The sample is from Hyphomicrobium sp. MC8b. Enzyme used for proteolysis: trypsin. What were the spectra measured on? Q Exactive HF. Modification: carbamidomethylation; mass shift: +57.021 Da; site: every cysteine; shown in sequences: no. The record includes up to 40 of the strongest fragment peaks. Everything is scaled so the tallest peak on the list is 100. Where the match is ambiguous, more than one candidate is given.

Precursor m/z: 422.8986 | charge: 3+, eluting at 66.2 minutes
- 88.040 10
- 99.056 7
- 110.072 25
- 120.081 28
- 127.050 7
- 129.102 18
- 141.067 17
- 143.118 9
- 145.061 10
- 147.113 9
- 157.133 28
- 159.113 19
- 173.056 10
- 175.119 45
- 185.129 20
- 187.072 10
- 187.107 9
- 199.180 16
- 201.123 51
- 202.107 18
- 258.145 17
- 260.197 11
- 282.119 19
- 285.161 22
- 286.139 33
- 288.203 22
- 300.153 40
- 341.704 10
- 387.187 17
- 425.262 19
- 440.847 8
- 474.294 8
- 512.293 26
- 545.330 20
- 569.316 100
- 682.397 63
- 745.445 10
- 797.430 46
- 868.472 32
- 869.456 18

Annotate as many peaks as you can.
y1+ +R (175.119), y2+ +L (288.203), y3+ +H (425.262), y4+ +S (512.293), y5+ +G (569.316), y5++ (285.161), y6+ +L (682.397), y6++ (341.704), y7+ +D (797.430), y8+ +A (868.472), b2+ +DG (173.056), b3+ +I (286.139), a1+ (88.040), a2+ (145.061), a3+ (258.145), internal IA-CO (157.133), internal IA (185.129), internal AD (187.072), internal GSH (282.119), internal IAD (300.153), imm(H) (110.072)

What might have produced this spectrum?
DGIIADLGSHLR
Chance of being right: 99%

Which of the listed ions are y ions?
y1, y2, y3, y4, y5, y6, y7 and y8.